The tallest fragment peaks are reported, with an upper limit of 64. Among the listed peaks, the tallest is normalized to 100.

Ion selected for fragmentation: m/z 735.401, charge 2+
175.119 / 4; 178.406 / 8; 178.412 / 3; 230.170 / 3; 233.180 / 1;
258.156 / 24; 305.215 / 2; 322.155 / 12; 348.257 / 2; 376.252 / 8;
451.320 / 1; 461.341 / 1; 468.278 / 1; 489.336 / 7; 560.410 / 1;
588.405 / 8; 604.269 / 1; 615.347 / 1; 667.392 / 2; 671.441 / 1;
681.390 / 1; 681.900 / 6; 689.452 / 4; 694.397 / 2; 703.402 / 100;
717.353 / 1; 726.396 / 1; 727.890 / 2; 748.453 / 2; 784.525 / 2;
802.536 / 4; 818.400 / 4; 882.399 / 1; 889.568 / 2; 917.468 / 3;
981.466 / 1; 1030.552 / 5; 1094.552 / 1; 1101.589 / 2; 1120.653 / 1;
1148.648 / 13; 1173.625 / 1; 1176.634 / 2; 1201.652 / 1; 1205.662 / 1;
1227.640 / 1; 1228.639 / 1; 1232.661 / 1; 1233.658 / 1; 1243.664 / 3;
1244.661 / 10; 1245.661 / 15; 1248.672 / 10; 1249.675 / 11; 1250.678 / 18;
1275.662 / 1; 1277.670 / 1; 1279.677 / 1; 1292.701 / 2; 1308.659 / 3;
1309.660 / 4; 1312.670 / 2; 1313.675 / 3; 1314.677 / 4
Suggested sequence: (tmtpro)-ALVTLSSGDM(ox)R (0.99)
Molecular formula: C55[13C]7H109N15[15N]2O21S
Theoretical neutral mass: 1468.7880 Da
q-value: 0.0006
Protein match: Replication factor C subunit 5 (RFC5, P40937)
Protein positions: 204-214
Neutral mass: 1468.787 Da
Marked peaks:
175.119 / 4 y(1); 178.406 / 8 ?; 178.412 / 3 ?; 230.170 / 3 ?; 233.180 / 1 ?;
258.156 / 24 y(2)-CH4SO; 305.215 / 2 whole tag; 322.155 / 12 y(2); 348.257 / 2 a(1); 376.252 / 8 b(1);
451.320 / 1 ?; 461.341 / 1 a(2); 468.278 / 1 ?; 489.336 / 7 b(2); 560.410 / 1 a(3);
588.405 / 8 b(3); 604.269 / 1 y(6)-CH4SO; 615.347 / 1 ?; 667.392 / 2 ?; 671.441 / 1 b(4)-H2O;
681.390 / 1 ?; 681.900 / 6 ?; 689.452 / 4 b(4); 694.397 / 2 ?; 703.402 / 100 parent-CH4SO++;
717.353 / 1 y(7)-CH4SO; 726.396 / 1 parent-H2O++; 727.890 / 2 ?; 748.453 / 2 ?; 784.525 / 2 b(5)-H2O;
802.536 / 4 b(5); 818.400 / 4 y(8)-CH4SO; 882.399 / 1 y(8); 889.568 / 2 b(6); 917.468 / 3 y(9)-CH4SO;
981.466 / 1 y(9); 1030.552 / 5 y(10)-CH4SO; 1094.552 / 1 y(10); 1101.589 / 2 ?; 1120.653 / 1 a(9);
1148.648 / 13 b(9); 1173.625 / 1 ?; 1176.634 / 2 ?; 1201.652 / 1 ?; 1205.662 / 1 ?;
1227.640 / 1 ?; 1228.639 / 1 ?; 1232.661 / 1 ?; 1233.658 / 1 ?; 1243.664 / 3 ?;
1244.661 / 10 ?; 1245.661 / 15 ?; 1248.672 / 10 ?; 1249.675 / 11 ?; 1250.678 / 18 ?;
1275.662 / 1 ?; 1277.670 / 1 b(10)-H2O; 1279.677 / 1 ?; 1292.701 / 2 ?; 1308.659 / 3 ?;
1309.660 / 4 ?; 1312.670 / 2 ?; 1313.675 / 3 ?; 1314.677 / 4 ?

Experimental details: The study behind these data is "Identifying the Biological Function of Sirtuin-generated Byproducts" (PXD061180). Sample organism: Homo sapiens. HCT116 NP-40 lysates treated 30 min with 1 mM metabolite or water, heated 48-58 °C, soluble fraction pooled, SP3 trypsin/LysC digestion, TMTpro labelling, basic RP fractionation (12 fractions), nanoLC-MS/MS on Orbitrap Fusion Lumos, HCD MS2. Sample conditions: strain: HCT116; material: cell lysate; extract: soluble fraction after 48-58 °C heat gradient; multiplexed treatments: water control, O-acetyl-ADP-ribose, ADP-ribose, nicotinamide, NAD, AMP (1 mM each). Peptides were produced with trypsin as the protease. Setup: Orbitrap Fusion Lumos, HCD.